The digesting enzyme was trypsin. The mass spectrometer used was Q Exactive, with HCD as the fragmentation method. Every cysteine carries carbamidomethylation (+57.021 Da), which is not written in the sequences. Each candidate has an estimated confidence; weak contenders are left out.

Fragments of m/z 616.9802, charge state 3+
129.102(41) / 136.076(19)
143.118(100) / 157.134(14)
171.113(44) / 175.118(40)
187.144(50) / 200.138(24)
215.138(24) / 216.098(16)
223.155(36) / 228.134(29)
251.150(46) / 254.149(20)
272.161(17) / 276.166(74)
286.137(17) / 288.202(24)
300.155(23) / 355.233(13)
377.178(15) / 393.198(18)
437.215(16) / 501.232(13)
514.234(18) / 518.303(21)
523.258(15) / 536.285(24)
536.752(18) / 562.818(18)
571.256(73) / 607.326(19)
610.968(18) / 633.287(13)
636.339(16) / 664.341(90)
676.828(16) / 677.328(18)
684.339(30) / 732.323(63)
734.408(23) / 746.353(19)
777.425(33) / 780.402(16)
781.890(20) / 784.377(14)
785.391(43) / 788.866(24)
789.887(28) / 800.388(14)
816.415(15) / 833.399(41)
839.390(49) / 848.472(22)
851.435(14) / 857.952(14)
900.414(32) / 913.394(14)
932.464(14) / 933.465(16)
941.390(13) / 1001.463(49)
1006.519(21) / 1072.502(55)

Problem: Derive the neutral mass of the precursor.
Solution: Subtract 1.00728 from the m/z and multiply the result by 3: 1847.919 Da.

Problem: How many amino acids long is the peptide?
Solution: It contains 18 residues.

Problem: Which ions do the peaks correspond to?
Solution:
| m/z | ion |
|---|---|
| 143.12 | internal-AV-28 |
| 664.34 | b7 |
| 571.26 | y5 |
| 1072.50 | y10 |
| 187.14 | internal-TL-28 |
| 1001.46 | y9 |
| 251.15 | b2 |
| 171.11 | internal-AV |
| 785.39 | y7 |
| 175.12 | y1 |
| 223.16 | a2 |
| 777.43 | b8 |
| 900.41 | y8 |
| 684.34 | y6 |
| 228.13 | internal-VAG |
| 536.29 | b5 |
| 215.14 | internal-TL |
| 300.16 | internal-LDA |
| 848.47 | b9 |
| 254.15 | internal-TLG-18 |
| 607.33 | b6 |
| 610.97 | p-18^3+ |
| 536.75 | y10^2+ |
| 514.23 | y4 |
| 393.20 | y7^2+ |
| 272.16 | internal-TLG |
| 286.14 | y5^2+ |
| 437.22 | b4 |
| 780.40 | b16^2+ |
| 377.18 | y3 |
| 501.23 | y9^2+ |

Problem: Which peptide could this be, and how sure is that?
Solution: HLDAVAGIATDTLGHSDR (0.99)

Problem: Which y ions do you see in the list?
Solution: y1, y3, y4, y5, y6, y7, y8, y9 and y10.

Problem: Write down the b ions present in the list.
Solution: b2, b4, b5, b6, b7, b8, b9 and b16.

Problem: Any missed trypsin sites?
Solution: Zero.